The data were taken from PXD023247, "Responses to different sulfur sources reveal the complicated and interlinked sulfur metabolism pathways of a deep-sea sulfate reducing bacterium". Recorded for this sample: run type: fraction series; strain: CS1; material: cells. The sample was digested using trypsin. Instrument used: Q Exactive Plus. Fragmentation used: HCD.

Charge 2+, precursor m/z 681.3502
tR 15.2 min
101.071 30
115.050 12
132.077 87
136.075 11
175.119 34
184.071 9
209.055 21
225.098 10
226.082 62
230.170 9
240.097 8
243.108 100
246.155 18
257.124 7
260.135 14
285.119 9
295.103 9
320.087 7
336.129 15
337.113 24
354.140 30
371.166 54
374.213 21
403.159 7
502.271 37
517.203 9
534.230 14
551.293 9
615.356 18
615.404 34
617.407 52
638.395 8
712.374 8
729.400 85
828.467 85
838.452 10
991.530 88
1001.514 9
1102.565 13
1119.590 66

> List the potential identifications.
NQQYVNLQQAR
Probability correct: 99%

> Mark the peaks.
175.119 is y1 +R; 246.155 is y2 +A; 374.213 is y3 +Q; 502.271 is y4 +Q; 615.356 is y5 +L; 729.400 is y6 +N; 828.467 is y7 +V; 991.530 is y8 +Y; 1119.590 is y9 +Q; 243.108 is b2 +NQ; 371.166 is b3 +Q; 534.230 is b4 +Y; 712.374 is y6-NH3; 1102.565 is y9-NH3; 225.098 is b2-H2O; 226.082 is b2-NH3; 354.140 is b3-NH3; 517.203 is b4-NH3; 257.124 is int. QQ; 101.071 is imm Q; 136.075 is imm Y

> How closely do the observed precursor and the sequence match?
Against the calculated m/z of 681.3497, the error is +0.8 ppm.

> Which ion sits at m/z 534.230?
m/z 534.230 is b4: the first 4 residues (NQQY), charge 1+.